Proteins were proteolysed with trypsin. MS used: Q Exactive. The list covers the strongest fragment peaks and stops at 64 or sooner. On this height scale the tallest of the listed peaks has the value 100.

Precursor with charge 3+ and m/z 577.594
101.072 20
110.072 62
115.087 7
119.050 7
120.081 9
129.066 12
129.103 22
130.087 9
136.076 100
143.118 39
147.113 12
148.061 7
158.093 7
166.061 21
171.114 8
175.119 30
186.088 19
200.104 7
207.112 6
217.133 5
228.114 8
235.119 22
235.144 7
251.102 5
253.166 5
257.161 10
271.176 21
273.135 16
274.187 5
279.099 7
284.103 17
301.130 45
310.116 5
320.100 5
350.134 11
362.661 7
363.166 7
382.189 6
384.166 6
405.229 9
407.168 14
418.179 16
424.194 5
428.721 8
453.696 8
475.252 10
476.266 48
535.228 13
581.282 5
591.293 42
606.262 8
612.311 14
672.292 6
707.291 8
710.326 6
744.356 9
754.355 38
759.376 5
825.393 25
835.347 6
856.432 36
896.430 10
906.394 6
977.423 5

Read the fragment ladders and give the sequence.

Neutral precursor mass: 1729.760 Da, from m/z 577.594 at charge 3+.

y fragments, read from the C-terminus, starting with one water and one proton (19.018):
y1 175.119: +156.101 = R
y2 274.187: +99.068 = V
y3 405.229: +131.042 = M
y4 476.266: +71.037 = A
y5 591.293: +115.027 = D
y6 754.355: +163.062 = Y
y7 825.393: +71.038 = A
y8 896.430: +71.037 = A
Between the last y ion and the whole peptide (MH+): 834.34 = a stretch of undetermined residues

Series: b; read from: N-terminus; start: a proton (1.007):
b2 301.130: +300.123 = tentatively H + Y, or N + W, order unknown
b? 707.291: +406.161 = a stretch of undetermined residues
b? 835.347: +128.056 = Q
b? 906.394: +71.047 = A
b? 977.423: +71.029 = A

Together the steps give [300.123 Da][406.161 Da]QAAYDAMVR, with each open stretch written as its mass.

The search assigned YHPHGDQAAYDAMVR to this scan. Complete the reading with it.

300.123 Da is YH, whose residues add up to 300.122.
406.161 Da is PHGD, whose residues add up to 406.160.
Calculated mass 1729.763 Da; observed 1729.760 Da.

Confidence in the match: 99%
Assigned peaks: 136.076 imm(Y), 110.072 imm(H), 476.266 y4, 301.130 b2, 591.293 y5, 754.355 y6, 175.119 y1, 825.393 y7, 235.119 HP internal, 101.072 imm(Q), 273.135 a2, 418.179 b7²⁺, 407.168 PHGD internal, 535.228 PHGDQ internal, 350.134 AYD internal, 257.161 y2-NH3, 896.430 y8, 405.229 y3, 707.291 b6, 606.262 PHGDQA internal, 453.696 b8²⁺, 200.104 QA internal, 279.099 YD internal, 158.093 y1-NH3, 906.394 b8, 835.347 b7, 274.187 y2, 977.423 b9, 251.102 YD-CO internal, 310.116 HGD internal
Another precursor seems to contribute: GAGIPFHAGAEK/2 at m/z 577.80, with 129.066 b2, 147.113 y1, 186.088 b3, 475.252 y5, 612.311 y6, 759.376 y7, 856.432 y8